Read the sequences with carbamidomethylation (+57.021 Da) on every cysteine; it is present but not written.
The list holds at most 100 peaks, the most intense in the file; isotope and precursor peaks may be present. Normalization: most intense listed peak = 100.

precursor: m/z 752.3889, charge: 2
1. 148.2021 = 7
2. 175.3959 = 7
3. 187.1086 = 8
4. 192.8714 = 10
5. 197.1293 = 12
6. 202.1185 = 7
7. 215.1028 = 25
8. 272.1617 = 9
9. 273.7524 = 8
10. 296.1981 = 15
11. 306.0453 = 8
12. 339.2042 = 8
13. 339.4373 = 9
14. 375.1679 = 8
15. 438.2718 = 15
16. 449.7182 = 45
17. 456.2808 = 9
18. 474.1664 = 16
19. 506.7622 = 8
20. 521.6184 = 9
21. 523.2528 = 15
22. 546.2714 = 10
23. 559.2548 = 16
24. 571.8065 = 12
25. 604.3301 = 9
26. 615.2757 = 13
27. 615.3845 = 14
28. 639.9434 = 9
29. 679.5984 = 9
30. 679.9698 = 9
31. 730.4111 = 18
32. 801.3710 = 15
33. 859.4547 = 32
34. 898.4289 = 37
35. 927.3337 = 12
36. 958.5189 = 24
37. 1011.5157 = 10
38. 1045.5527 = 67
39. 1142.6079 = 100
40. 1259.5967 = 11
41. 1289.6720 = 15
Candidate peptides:
#1 VDFPSVEDRVDIL [0.99]
Modified residues: none
Molecular formula: C67H106N16O23
Share of listed intensity explained: 49%
Backbone bonds with an ion: 9 of 12
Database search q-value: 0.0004
Source protein: Protein mac-1 (mac-1, Q9NAG4)
Taxon: Caenorhabditis elegans
Precursor neutral mass: 1502.763 Da
Order taken from the database: V1-D2, V10-D11
Identified fragments:
615.3845	y5
730.4111	y6
859.4547	y7
958.5189	y8
1045.5527	y9
1142.6079	y10
571.8065	y10 2+
1289.6720	y11
215.1028	b2
523.2528	b9 2+
1259.5967	b11
187.1086	a2

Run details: The sample under study is from Caenorhabditis elegans. The sample: strain: syp-4::ha(ie29); gfp::cosa-1(meIs8); genotype: HA-tagged SYP-4, GFP-tagged COSA-1; material: meiotic nuclei from germline; time: young adult (48 hours after L1); medium: peptone-enriched nematode growth medium with E. coli OP50; treatment: bait: anti-HA antibody (SYP-4::HA); extract: anti-HA immunoprecipitation, in-gel digestion. Protease: chymotrypsin.